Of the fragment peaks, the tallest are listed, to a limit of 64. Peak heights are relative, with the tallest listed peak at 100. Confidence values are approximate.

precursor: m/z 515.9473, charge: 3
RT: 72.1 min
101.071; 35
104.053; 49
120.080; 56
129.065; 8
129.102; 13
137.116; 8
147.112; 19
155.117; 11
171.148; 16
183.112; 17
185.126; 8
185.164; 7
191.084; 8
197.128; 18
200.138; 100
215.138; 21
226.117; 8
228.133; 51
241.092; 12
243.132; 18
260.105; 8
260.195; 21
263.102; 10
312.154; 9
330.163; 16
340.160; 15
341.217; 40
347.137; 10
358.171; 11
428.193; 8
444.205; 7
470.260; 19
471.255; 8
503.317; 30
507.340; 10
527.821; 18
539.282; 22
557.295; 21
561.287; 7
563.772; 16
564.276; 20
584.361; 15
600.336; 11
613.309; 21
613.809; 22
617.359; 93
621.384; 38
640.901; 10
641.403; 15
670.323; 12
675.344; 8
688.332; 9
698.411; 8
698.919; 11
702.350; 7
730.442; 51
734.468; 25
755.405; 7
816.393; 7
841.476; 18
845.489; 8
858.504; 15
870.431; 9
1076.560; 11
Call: NLIESMQINGSVLK
Reliability: 0.99
PTMs: none
Formula: C66H116N18O22S
Calculated monoisotopic mass: 1544.8232 Da
Precursor error: -2.0 ppm
Matched intensity: 59%
Source protein: Trifunctional purine biosynthetic protein adenosine-3 (GART, P22102)
Position in protein: 780-793
Taxon: Homo sapiens
Neutral mass: 1544.820 Da
Interpreted peaks:
101.071; 35 "imm(Q)"
104.053; 49 "imm(M)"
120.080; 56 "?"
129.065; 8 "?"
129.102; 13 "y1-H2O"
137.116; 8 "?"
147.112; 19 "y1"
155.117; 11 "?"
171.148; 16 "?"
183.112; 17 "?"
185.126; 8 "?"
185.164; 7 "?"
191.084; 8 "?"
197.128; 18 "?"
200.138; 100 "a2"
215.138; 21 "y4-NH3²⁺"
226.117; 8 "?"
228.133; 51 "b2"
241.092; 12 "?"
243.132; 18 "int. IE"
260.105; 8 "int. MQ"
260.195; 21 "y2"
263.102; 10 "?"
312.154; 9 "int. IES-H2O"
330.163; 16 "int. IES"
340.160; 15 "?"
341.217; 40 "b3"
347.137; 10 "int. SMQ"
358.171; 11 "int. NGSV"
428.193; 8 "?"
444.205; 7 "?"
470.260; 19 "b4"
471.255; 8 "?"
503.317; 30 "y5"
507.340; 10 "?"
527.821; 18 "?"
539.282; 22 "b5-H2O"
557.295; 21 "b5"
561.287; 7 "?"
563.772; 16 "?"
564.276; 20 "?"
584.361; 15 "?"
600.336; 11 "y6-NH3"
613.309; 21 "?"
613.809; 22 "?"
617.359; 93 "y6"
621.384; 38 "?"
640.901; 10 "?"
641.403; 15 "?"
670.323; 12 "b6-H2O"
675.344; 8 "?"
688.332; 9 "b6"
698.411; 8 "?"
698.919; 11 "?"
702.350; 7 "?"
730.442; 51 "y7"
734.468; 25 "?"
755.405; 7 "?"
816.393; 7 "b7"
841.476; 18 "y8-NH3"
845.489; 8 "?"
858.504; 15 "y8"
870.431; 9 "?"
1076.560; 11 "?"

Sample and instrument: organism=Homo sapiens. The peptides result from digestion with trypsin. Fragmentation | HCD.